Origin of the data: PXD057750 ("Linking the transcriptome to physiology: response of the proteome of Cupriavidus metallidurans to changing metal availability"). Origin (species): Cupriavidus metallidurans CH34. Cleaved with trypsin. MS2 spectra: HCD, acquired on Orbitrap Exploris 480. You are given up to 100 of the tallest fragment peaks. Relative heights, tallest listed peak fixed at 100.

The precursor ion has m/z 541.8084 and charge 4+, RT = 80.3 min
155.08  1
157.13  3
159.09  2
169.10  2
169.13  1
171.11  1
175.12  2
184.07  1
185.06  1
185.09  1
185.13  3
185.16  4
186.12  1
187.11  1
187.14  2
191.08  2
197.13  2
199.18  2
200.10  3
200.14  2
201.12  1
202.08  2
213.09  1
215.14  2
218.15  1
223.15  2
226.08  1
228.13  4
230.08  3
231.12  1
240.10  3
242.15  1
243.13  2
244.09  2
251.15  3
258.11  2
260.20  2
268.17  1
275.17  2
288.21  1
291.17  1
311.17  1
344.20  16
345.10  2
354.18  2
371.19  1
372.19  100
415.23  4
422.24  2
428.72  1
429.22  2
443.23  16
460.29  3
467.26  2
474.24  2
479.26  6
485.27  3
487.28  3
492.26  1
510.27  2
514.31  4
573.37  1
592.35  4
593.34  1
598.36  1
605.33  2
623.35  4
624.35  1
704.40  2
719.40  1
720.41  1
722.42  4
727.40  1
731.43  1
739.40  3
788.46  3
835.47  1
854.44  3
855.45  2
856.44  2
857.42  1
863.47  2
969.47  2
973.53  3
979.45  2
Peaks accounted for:
ion	m/z
y4	460.29
y5 +I	573.37
y7 +GT	731.43
y8 +G	788.46
y11 +GGA	973.53
y11(2+)	487.28
b2 +HL	251.15
b5 +GTT	510.27
b6 +I	623.35
b7 +V	722.42
b5-H2O	492.26
b6-H2O	605.33
b7-H2O	704.40
a2	223.15
Rank 1: HLGTTIVIENLGGAGGTIGAK[Carbamidomethyl]K
Reliability: 30%
Next best: HLGTTIVIENLGGAGGTIGAKK[Carbamidomethyl] [10%]
The fragments leave the site open.